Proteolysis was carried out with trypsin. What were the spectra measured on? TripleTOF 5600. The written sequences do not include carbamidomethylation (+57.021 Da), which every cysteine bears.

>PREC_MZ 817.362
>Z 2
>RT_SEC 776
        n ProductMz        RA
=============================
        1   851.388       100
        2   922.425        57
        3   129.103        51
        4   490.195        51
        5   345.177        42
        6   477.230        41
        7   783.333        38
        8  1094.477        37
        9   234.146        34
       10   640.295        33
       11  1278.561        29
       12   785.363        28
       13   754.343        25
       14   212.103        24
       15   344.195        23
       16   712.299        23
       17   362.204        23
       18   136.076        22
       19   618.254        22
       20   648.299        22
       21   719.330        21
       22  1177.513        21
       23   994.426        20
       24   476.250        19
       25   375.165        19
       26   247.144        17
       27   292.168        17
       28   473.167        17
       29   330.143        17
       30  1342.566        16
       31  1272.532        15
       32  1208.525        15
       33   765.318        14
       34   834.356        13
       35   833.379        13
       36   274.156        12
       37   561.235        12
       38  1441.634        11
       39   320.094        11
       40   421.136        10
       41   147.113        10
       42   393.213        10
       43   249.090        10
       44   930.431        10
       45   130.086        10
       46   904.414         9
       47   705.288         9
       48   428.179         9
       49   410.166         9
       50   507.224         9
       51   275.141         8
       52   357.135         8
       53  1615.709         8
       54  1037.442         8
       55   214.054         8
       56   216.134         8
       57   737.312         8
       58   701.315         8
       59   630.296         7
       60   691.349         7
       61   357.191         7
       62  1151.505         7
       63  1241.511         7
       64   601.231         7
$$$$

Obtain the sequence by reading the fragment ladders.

Precursor m/z = 817.362, charge = 2+, neutral mass = 1632.709 Da.

Reading the y ions from the C-terminus, with water plus a proton (19.018) as the start:
y1 147.113: +128.095 = K
y2 234.146: +87.033 = S
y3 362.204: +128.058 = Q
y4 477.230: +115.026 = D
y5 640.295: +163.065 = Y
y6 754.343: +114.048 = N
y7 851.388: +97.045 = P
y8 922.425: +71.037 = A
y9 1037.442: +115.017 = D
y10 1094.477: +57.035 = G
y11 1241.511: +147.034 = M(+15.99)
y12 1342.566: +101.055 = T
Remainder from the last y ion to MH+: 291.15 = a mass that would fit K + Y

b ladder from the N-terminus, baseline proton = 1.007:
b2 292.168: +291.161 = a mass that would fit K + Y
b3 393.213: +101.045 = T
b 712.299: +319.086 = a gap, left open
b 783.333: +71.034 = A
b 994.426: +211.093 = a mass that would fit N + P
b 1272.532: +278.106 = a mass that would fit D + Y, or F + M
Last b ion to whole peptide (MH+, less water): 343.17 = a gap, left open

Putting the steps together: [gap 291.161]TM[+15.9949]GDAPNYDQSK. This is not a full sequence.

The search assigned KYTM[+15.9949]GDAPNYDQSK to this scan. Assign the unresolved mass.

The gap of 291.161 is KY, calculated 291.158.
Calculated mass 1632.709 Da; observed 1632.709 Da.

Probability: 99%
Peak labels: y7 851.388, y8 922.425, y1-H2O 129.103, internal PNYD 490.195, y3-NH3 345.177, y4 477.230, b7 783.333, y10 1094.477, y2 234.146, y5 640.295, y12-CH4SO 1278.561, parent-CH4SO^2 785.363, y6 754.343, internal PN 212.103, y3-H2O 344.195, b6 712.299, y3 362.204, imm(Y) 136.076, internal PNYDQ 618.254, b6-CH4SO 648.299, y11-CH4SO 1177.513, b9 994.426, b4-CH4SO 476.250, internal PNY 375.165, b2 292.168, y12 1342.566, b11 1272.532, b11-CH4SO 1208.525, b7-H2O 765.318, y7-NH3 834.356, y7-H2O 833.379, b2-H2O 274.156, y13-CH4SO 1441.634, internal M[+15.9949]GD 320.094, internal TM[+15.9949]GD 421.136, y1 147.113, b3 393.213, internal TM[+15.9949] 249.090, b9-CH4SO 930.431, y1-NH3 130.086, y8-H2O 904.414, internal PNYDQS 705.288, b2-NH3 275.141, y9 1037.442, y2-H2O 216.134, y6-NH3 737.312, y11 1241.511